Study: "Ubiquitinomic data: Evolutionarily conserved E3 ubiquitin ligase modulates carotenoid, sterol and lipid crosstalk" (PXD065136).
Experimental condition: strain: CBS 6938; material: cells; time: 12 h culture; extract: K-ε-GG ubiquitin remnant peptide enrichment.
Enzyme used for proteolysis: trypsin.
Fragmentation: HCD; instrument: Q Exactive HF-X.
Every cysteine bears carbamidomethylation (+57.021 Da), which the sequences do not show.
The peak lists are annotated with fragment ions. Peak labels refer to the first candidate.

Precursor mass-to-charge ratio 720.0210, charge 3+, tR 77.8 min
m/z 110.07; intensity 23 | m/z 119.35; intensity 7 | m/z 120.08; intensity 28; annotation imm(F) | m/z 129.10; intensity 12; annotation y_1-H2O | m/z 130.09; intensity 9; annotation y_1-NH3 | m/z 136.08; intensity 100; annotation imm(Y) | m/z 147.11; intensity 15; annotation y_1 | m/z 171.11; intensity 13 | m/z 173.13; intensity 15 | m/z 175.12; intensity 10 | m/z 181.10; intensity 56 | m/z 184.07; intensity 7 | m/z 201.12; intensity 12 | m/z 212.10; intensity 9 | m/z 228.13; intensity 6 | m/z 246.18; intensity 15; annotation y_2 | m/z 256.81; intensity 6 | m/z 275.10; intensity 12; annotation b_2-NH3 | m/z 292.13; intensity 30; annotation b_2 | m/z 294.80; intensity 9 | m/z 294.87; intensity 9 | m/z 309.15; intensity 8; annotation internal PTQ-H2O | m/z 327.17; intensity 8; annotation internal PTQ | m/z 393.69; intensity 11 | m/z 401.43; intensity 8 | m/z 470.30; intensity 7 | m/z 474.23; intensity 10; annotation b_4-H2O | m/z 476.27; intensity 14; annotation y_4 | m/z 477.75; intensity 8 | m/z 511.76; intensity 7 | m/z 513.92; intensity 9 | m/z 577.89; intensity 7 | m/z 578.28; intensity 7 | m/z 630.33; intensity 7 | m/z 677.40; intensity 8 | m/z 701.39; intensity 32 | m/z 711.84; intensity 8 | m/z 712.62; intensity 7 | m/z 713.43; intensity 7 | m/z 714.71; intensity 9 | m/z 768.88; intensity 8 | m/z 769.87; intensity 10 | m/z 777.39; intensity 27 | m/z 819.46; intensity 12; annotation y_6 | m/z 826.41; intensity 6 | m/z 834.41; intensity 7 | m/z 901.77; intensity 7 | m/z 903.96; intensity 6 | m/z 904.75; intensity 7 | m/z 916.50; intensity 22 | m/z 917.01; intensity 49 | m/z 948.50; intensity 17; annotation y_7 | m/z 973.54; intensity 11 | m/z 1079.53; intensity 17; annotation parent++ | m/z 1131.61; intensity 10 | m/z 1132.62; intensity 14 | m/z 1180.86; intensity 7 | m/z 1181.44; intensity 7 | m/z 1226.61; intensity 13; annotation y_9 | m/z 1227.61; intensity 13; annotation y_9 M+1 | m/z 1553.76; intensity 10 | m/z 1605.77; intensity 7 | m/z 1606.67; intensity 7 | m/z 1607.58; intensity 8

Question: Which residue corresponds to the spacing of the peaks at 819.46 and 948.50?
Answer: The two peaks differ by 129.04; this matches glutamate (E), residue mass 129.04.

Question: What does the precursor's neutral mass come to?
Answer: With 1.00728 as the proton mass, (m/z − 1.00728) × 3 = 2157.041 Da.

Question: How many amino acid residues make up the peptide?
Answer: 17 residues.

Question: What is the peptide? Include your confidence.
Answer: YQSLNPTQFMETK(gg)TEVK
ID confidence: high

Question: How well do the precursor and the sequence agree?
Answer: The calculated m/z equals 720.0210; accordingly, the error equals 0.0 ppm.

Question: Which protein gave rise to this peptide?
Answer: non-specific serine/threonine protein kinase (A0A0F7SPV8), residues 424 to 440.

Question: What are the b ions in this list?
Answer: b2.

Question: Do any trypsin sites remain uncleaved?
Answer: None were missed.